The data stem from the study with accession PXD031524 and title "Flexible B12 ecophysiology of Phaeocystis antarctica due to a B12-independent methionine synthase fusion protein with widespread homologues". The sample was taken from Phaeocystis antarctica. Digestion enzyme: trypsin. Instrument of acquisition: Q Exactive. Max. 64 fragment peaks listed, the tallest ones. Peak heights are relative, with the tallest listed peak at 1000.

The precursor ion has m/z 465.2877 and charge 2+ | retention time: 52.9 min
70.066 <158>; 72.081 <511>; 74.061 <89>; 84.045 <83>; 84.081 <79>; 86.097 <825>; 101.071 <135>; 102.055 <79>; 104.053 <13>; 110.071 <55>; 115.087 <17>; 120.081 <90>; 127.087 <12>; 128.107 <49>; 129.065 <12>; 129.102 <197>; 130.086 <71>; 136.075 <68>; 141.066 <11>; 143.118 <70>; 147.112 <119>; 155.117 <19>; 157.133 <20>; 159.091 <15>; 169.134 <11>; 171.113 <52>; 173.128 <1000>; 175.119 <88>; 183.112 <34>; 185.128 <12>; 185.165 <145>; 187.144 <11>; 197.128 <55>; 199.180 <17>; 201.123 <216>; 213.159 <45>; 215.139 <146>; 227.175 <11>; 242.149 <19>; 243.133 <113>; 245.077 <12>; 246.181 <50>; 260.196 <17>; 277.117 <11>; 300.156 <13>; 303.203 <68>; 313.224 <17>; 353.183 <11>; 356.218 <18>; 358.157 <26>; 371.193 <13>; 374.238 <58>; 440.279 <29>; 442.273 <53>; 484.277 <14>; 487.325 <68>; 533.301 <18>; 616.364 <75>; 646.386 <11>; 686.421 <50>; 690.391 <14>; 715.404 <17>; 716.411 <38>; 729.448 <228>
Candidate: TVLELAGVK (firm)
Molecular formula: C42H76N10O13 | Matched intensity: 79% | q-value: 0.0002 | Organism: Phaeocystis antarctica
Peak assignments:
immonium V 72.081
a1 74.061
immonium E-H2O 84.045
immonium K-NH3 84.081
immonium L/I 86.097
AG-CO internal 101.071
immonium E 102.055
AG internal 129.065
y1-H2O 129.102
y1-NH3 130.086
y1 147.112
LA-CO internal 157.133
a2 173.128
b2-H2O 183.112
LA internal 185.128
VL-CO internal 185.165
b2 201.123
VL internal 213.159
LE-CO internal 215.139
LAG internal 242.149
LE internal 243.133
y2 246.181
y3 303.203
y7-H2O^2+ 356.218
ELAG internal 371.193
y4 374.238
y5 487.325
y6 616.364
y7 729.448